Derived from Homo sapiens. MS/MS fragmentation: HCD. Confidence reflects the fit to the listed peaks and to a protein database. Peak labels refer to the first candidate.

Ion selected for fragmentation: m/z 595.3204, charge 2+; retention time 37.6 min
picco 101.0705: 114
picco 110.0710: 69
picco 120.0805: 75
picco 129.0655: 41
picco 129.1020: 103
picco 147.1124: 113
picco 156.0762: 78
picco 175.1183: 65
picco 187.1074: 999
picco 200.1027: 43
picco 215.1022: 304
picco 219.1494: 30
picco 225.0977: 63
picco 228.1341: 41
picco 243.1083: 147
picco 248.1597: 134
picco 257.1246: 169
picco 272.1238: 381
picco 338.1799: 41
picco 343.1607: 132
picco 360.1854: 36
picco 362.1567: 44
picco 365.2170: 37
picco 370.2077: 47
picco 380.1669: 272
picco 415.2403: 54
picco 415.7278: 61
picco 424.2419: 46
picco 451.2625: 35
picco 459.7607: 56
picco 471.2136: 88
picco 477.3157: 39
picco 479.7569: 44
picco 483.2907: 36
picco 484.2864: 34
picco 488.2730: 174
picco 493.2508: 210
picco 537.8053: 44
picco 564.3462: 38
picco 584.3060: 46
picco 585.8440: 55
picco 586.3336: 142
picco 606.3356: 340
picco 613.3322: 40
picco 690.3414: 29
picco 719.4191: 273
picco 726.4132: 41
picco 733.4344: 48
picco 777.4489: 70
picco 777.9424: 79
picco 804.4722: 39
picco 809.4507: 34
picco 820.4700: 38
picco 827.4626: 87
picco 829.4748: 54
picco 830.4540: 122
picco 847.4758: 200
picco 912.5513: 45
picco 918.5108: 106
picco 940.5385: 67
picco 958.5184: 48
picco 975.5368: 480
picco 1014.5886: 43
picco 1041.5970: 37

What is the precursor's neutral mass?
The neutral mass is 1188.626 Da, from (m/z − 1.00728) × 2.

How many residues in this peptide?
11 residues in total.

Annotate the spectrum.
156.0762 y1 +H, 243.1083 y2 +S, 380.1669 y3 +H, 493.2508 y4 +L, 606.3356 y5 +L, 719.4191 y6 +I, 847.4758 y7 +Q, 424.2419 y7^2, 918.5108 y8 +A, 459.7607 y8^2, 975.5368 y9 +G, 488.2730 y9^2, 537.8053 y10^2 +V, 215.1022 b2 +DV, 272.1238 b3 +G, 343.1607 b4 +A, 584.3060 b6 +QI, 225.0977 y2-H2O, 362.1567 y3-H2O, 830.4540 y7-NH3, 415.2403 y7-H2O^2, 415.7278 y7-NH3^2, 479.7569 y9-NH3^2, 187.1074 a2, 129.0655 int GA, 200.1027 int AQ, 228.1341 int VGA, 257.1246 int GAQ, 338.1799 int LHS, 370.2077 int GAQI, 451.2625 int LLHS, 477.3157 int ILLH, 101.0705 imm Q, 110.0710 imm H

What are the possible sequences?
DVGAQILLHSH [very high]

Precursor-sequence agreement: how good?
Against the calculated m/z of 595.3198, the error is +0.9 ppm.

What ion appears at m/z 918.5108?
Ion y8 is the peak at m/z 918.5108: the last 8 residues (AQILLHSH), charge 1+.